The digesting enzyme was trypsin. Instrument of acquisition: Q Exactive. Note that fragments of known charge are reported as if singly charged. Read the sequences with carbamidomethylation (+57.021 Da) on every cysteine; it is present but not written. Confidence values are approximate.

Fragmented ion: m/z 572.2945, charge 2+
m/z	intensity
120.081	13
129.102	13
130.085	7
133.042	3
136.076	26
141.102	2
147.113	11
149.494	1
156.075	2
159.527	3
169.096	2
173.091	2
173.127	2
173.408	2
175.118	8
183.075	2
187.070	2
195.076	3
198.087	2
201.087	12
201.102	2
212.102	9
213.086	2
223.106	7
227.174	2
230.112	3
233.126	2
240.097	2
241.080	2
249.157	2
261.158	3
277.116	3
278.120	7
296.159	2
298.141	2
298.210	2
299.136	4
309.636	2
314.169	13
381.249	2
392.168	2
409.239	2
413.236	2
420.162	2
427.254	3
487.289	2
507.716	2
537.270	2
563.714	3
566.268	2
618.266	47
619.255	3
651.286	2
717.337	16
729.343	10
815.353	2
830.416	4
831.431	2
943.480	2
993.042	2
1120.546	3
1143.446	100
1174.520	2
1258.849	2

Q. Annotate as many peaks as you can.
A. y1 +R at 175.12; y3 +GC at 392.17; y5 +PE at 618.27; y5++ at 309.64; y6 +V at 717.34; y7 +L at 830.42; b2 +EA at 201.09; b3 +L at 314.17; b4 +L at 427.25; b2-H2O at 183.08; b3-H2O at 296.16; b4-H2O at 409.24; a2 at 173.09; internal ALL at 298.21; immonium C(cam) at 133.04

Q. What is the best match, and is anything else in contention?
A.
  EALLVPEGCR, probability 99%

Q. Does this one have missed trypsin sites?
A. It has none.

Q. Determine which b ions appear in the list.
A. b2, b3 and b4.

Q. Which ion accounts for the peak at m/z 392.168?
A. The peak at m/z 392.168 belongs to y3, i.e. the last 3 residues (GCR), charge 1+.